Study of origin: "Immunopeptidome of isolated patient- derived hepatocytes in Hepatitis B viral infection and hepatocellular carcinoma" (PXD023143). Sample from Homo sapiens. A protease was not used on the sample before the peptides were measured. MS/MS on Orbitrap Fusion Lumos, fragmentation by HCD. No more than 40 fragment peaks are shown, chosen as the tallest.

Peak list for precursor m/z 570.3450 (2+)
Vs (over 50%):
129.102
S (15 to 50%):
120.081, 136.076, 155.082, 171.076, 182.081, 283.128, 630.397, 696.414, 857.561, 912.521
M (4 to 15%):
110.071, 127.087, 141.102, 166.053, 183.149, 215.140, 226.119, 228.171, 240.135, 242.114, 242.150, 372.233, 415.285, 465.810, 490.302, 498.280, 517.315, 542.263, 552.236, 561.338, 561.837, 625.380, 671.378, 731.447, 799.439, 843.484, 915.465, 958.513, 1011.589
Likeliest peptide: KVLQKFLTY (99%)
Mass error: +0.4 ppm; Backbone bonds with an ion: 6 of 8; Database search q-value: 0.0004; Neutral mass: 1138.675 Da; Stretches of unproven order: K5-L7
Fragment annotation: 120.08 (F immonium) | 912.52 (y7) | 283.13 (y2) | 182.08 (y1) | 136.08 (Y immonium) | 857.56 (b7) | 671.38 (y5) | 561.84 (prec-17^2+) | 228.17 (b2) | 1011.59 (y8) | 517.32 (LQKF internal) | 561.34 (prec-18^2+) | 490.30 (KFLT internal) | 799.44 (y6)